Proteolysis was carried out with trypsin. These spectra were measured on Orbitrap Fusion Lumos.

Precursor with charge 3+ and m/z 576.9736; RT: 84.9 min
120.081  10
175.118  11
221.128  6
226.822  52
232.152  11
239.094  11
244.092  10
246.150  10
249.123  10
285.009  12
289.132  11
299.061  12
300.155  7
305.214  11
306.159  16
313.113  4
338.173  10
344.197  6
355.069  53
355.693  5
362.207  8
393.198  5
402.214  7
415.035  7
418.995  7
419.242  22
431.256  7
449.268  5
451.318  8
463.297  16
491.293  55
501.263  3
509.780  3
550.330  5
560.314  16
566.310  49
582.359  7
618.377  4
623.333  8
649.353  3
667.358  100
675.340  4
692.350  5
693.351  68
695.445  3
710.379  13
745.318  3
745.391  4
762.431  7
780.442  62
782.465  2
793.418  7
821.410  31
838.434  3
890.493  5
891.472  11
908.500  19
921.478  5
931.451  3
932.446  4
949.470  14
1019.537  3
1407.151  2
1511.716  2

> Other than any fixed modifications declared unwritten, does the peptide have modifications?
Yes. Modification list: a TMTpro tag on the N-terminus.

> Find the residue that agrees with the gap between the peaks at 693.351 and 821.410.
gap=128.059; residue=glutamine (Q); residue mass=128.059

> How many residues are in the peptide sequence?
Residues: 11.

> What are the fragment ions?
m/z 120.081: imm F
m/z 175.118: y1
m/z 221.128: int(TF-CO)
m/z 244.092: int(DQ)
m/z 249.123: int(TF)
m/z 289.132: y2-NH3
m/z 305.214: whole tag
m/z 306.159: y2
m/z 344.197: int(LTF-H2O)
m/z 362.207: int(LTF)
m/z 402.214: y3-NH3
m/z 419.242: y3
m/z 463.297: a1
m/z 491.293: b1
m/z 509.780: y8-H2O²⁺
m/z 550.330: a2
m/z 560.314: b2-H2O
m/z 566.310: y4
m/z 649.353: y5-H2O
m/z 667.358: y5
m/z 675.340: b3-H2O
m/z 693.351: b3
m/z 762.431: y6-H2O
m/z 780.442: y6
m/z 793.418: a4
m/z 821.410: b4
m/z 890.493: y7-H2O
m/z 891.472: y7-NH3
m/z 908.500: y7
m/z 921.478: a5
m/z 931.451: b5-H2O
m/z 932.446: b5-NH3
m/z 949.470: b5
m/z 1019.537: y8-NH3

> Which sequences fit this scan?
(+304.21)-WSDQQLTFLMR (0.99)

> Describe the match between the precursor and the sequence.
Calculation gives m/z 576.9736, hence an error of 0.0 ppm.

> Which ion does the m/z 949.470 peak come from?
Identity of m/z 949.470: b5 - the first 5 residues (WSDQQ), charge 1+.

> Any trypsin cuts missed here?
No site was missed.